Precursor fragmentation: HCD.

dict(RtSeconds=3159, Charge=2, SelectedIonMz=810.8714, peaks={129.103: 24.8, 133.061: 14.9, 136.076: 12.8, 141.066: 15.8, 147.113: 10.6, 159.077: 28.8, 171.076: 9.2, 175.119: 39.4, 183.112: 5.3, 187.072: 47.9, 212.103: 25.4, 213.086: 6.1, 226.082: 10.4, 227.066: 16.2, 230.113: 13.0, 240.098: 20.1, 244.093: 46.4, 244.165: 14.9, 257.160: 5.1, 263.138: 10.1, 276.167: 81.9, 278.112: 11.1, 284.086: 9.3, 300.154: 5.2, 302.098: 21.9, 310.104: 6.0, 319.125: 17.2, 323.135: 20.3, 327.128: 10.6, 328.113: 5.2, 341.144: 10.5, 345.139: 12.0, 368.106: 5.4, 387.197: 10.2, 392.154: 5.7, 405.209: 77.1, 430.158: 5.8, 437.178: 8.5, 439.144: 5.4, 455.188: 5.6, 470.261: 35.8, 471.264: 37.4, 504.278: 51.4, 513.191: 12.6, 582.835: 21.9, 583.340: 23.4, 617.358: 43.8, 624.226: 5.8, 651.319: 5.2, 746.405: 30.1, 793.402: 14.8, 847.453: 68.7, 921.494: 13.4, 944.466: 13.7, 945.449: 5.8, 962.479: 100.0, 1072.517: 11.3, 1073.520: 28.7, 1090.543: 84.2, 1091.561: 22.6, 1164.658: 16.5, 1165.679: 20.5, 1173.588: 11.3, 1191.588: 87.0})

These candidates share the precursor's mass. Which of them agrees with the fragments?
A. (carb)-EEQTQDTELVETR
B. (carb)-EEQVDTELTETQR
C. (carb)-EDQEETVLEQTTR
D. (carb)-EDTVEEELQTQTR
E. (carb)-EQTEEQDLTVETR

(carb)-EEQTQDTELVETR, listed as A.

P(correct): 0.99
Matched peaks: y1+ (175.119); internal QT-H2O (212.103); internal QT (230.113); internal QD (244.093); y2+ (276.167); b2-H2O+ (284.086); b2+ (302.098); internal TQD-H2O (327.128); internal TQD (345.139); y3-H2O+ (387.197); y3+ (405.209); b3+ (430.158); y4+ (504.278); b4-H2O+ (513.191); y5+ (617.358); y11-H2O++ (651.319); y6+ (746.405); y7+ (847.453); y8-H2O+ (944.466); y8-NH3+ (945.449); y8+ (962.479); y9-NH3+ (1073.520); y9+ (1090.543); y10+ (1191.588)